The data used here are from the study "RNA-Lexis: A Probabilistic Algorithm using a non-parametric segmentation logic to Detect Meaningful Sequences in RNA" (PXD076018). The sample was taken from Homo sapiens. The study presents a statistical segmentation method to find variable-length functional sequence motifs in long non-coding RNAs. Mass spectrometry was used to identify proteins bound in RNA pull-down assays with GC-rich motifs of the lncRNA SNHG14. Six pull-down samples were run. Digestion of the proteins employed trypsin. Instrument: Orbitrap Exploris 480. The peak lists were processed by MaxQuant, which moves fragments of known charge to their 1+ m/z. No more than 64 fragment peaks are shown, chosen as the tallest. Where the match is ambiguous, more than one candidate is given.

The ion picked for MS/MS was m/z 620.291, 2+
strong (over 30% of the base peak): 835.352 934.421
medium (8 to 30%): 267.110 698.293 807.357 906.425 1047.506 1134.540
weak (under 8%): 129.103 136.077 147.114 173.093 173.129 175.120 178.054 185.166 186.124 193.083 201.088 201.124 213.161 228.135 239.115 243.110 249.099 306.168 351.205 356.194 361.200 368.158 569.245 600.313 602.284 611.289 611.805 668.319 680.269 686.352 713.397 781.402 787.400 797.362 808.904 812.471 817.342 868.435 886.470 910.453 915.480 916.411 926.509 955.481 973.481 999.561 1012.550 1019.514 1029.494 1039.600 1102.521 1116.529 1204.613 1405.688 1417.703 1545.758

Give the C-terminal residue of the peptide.
S = serine.

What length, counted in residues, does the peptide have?
11 amino acid residues.

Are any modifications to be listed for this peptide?
No, there is none to report.

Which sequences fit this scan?
HETWSGHVISS [confident]

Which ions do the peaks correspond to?
- y2, 193.083
- y3, 306.168
- y7, 686.352
- y9, 973.481
- y10, 1102.521
- b2, 267.110
- b3, 368.158
- b6, 698.293
- b7, 835.352
- b8, 934.421
- b9, 1047.506
- b10, 1134.540
- b2-18, 249.099
- b7-18, 817.342
- b8-18, 916.411
- b9-18, 1029.494
- b10-18, 1116.529
- a2, 239.115
- a7, 807.357
- a8, 906.425
- a9, 1019.514
- precursor-18^2+, 611.289
- internal-IS-28, 173.129
- internal-VI-28, 185.166
- internal-IS, 201.124
- internal-VI, 213.161

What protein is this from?
Calcium-regulated heat-stable protein 1 (CARHSP1, Q9Y2V2), residues 137 to 147.

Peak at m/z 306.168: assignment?
The peak at m/z 306.168 is assigned to y3, which represents the last 3 residues (ISS), charge 1+.

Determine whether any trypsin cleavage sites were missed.
It has none.